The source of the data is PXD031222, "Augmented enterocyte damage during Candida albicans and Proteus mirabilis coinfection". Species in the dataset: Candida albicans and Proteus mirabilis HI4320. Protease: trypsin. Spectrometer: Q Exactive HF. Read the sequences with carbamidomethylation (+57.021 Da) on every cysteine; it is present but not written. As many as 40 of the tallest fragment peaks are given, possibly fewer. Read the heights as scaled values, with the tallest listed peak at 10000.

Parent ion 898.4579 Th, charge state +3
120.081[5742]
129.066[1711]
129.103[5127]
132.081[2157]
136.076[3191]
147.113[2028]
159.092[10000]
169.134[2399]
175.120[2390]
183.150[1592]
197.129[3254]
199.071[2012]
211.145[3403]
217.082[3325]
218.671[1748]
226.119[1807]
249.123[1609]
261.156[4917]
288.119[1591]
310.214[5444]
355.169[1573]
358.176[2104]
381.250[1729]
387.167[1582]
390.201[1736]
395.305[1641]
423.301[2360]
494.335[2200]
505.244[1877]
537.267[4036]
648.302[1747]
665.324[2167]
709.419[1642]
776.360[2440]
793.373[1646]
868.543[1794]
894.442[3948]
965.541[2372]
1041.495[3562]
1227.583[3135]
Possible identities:
1. IPVIAGTGANATSEAIWFTQQFENK (99%)
Modified residues: none
Calculated monoisotopic mass: 2692.3497 Da
Mass error: +0.8 ppm
Share of listed intensity explained: 85%
Bonds covered: 15 of 24
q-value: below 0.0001
Protein: 4-hydroxy-tetrahydrodipicolinate synthase (dapA, B4EY78)
Residues: 77-101
Order not fixed by the main ion series: I1-P2, G6-G8, A9-A11, T12-I16
Peak assignments: 120.081 [imm(F)] | 129.066 [AG internal] | 129.103 [y1-H2O+] | 147.113 [y1+] | 159.092 [imm(W)] | 169.134 [PV-CO internal] | 183.150 [a2+] | 197.129 [PV internal] | 199.071 [SE-H2O internal] | 211.145 [b2+] | 217.082 [SE internal] | 249.123 [FT internal] | 261.156 [y2+] | 288.119 [SEA internal] | 310.214 [b3+] | 358.176 [TQQ internal] | 381.250 [PVIA internal] | 390.201 [y3+] | 395.305 [a4+] | 423.301 [b4+] | 494.335 [b5+] | 505.244 [FTQQ internal] | 537.267 [y4+] | 648.302 [y5-NH3+] | 665.324 [y5+] | 709.419 [b8+] | 776.360 [y6-NH3+] | 793.373 [y6+] | 894.442 [y7+] | 965.541 [b11+] | 1041.495 [y8+] | 1227.583 [y9+]